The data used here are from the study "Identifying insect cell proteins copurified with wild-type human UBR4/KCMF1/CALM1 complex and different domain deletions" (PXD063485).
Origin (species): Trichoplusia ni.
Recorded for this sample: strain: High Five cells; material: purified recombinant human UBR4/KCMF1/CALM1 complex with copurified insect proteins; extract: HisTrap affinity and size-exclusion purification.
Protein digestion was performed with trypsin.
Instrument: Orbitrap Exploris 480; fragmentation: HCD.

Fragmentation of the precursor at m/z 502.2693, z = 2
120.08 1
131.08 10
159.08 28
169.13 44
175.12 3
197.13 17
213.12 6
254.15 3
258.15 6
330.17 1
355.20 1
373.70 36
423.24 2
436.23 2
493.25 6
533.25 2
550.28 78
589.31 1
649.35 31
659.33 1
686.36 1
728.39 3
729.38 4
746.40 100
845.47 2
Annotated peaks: 120.08 (Imm-F); 131.08 (a2); 159.08 (b2); 169.13 (internal-VP-CO); 175.12 (y1); 197.13 (internal-VP); 254.15 (internal-PVG); 258.15 (b3); 355.20 (b4); 373.70 (y8^2); 423.24 (y9^2); 436.23 (y4); 493.25 (y5); 533.25 (y6-NH3); 550.28 (y6); 649.35 (y7); 729.38 (y8-NH3); 746.40 (y8); 845.47 (y9)
ID: SAVPVGGGFGR
Assignment confidence: 99%
Molecular formula: C44H70N14O13; Calculated monoisotopic mass: 1002.5247 Da; Precursor mass error: -0.6 ppm; Share of listed intensity explained: 96%; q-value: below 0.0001; Protein: Paired amphipathic helix protein Sin3b (LOC113504319, A0A7E5WQC9); Protein positions: 50-60; Taxon: Trichoplusia ni; Order not shown by the fragments: S1-A2, G8-G10